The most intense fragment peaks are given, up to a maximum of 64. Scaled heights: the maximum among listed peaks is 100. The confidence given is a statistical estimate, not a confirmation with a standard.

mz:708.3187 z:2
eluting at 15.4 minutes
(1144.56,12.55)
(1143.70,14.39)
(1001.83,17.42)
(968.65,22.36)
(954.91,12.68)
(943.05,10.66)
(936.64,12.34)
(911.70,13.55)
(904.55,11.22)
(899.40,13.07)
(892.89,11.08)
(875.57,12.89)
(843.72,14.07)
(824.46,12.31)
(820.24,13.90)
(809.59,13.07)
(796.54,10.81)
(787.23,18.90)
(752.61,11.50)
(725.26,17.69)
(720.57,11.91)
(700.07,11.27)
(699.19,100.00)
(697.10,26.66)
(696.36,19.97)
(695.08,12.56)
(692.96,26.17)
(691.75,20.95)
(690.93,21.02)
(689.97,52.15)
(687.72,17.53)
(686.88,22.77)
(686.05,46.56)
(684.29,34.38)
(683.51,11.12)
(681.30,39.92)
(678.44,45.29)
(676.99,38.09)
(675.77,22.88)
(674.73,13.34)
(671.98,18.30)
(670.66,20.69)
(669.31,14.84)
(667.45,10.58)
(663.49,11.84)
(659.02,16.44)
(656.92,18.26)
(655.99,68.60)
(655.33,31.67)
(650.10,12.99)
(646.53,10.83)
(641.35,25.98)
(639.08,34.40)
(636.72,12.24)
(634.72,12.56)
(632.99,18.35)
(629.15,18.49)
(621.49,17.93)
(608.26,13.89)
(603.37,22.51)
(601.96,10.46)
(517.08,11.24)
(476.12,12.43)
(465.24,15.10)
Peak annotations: nothing assigned
Leading candidate: unknown
Observed mass: 1414.623 Da

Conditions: Species of origin: Mus musculus. Conditions of this sample: strain: MIN6; material: cell lysate; treatment: RNA pull-down; bait: Pax6os1 (heavy) mixed with Slc16a1 3' UTR control (light). Proteins were cut into peptides with trypsin. Fragmentation was carried out by CID, with Orbitrap Fusion as the instrument. MS2 resolution: low (0.5 m/z tolerance).